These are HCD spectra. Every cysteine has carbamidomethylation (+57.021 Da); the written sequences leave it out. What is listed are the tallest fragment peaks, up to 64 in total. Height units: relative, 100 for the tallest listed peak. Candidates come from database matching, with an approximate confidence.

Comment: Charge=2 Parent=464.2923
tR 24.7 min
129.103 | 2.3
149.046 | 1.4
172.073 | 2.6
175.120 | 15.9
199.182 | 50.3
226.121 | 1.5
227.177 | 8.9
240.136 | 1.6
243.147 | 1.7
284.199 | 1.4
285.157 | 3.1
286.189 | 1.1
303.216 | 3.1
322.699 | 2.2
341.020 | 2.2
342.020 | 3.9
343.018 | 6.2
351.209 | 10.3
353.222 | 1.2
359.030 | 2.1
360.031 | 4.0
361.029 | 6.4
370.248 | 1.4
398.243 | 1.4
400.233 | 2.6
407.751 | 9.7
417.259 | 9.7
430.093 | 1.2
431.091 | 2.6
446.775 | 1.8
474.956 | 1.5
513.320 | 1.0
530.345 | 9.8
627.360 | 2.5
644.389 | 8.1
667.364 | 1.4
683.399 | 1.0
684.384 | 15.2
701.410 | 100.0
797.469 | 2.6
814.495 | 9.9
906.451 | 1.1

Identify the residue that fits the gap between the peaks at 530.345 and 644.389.
That is a gap of 114.044, so it matches asparagine (N) (residue mass 114.043).

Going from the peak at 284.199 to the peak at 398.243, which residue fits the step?
For a gap of 114.044, the match is asparagine (N), with residue mass 114.043.

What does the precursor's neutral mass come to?
Neutral mass: 926.570 Da; formula: (m/z − 1.00728) × 2.

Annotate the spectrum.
{"y1 +R": 175.120, "y2 +K": 303.216, "y3 +N": 417.259, "y4 +I": 530.345, "y5 +N": 644.389, "y5^2": 322.699, "y6 +G": 701.410, "y6^2": 351.209, "y7 +L": 814.495, "y7^2": 407.751, "b2 +LL": 227.177, "b3 +G": 284.199, "b4 +N": 398.243, "y2-17": 286.189, "y3-17": 400.233, "y4-17": 513.320, "y5-17": 627.360, "y6-17": 684.384, "y7-17": 797.469, "a2": 199.182, "a4": 370.248, "internal-GN": 172.073, "internal-NK": 243.147, "internal-LGN": 285.157}

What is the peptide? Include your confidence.
LLGNINKR
Confidence: very high, 99%

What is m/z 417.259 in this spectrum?
m/z 417.259 represents y3, namely the last 3 residues (NKR), charge 1+.

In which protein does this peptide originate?
HBS1-like protein (HBS1L, Q9Y450), residues 283 to 290.

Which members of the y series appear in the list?
y1, y2, y3, y4, y5, y6 and y7.

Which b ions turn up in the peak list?
b2, b3 and b4.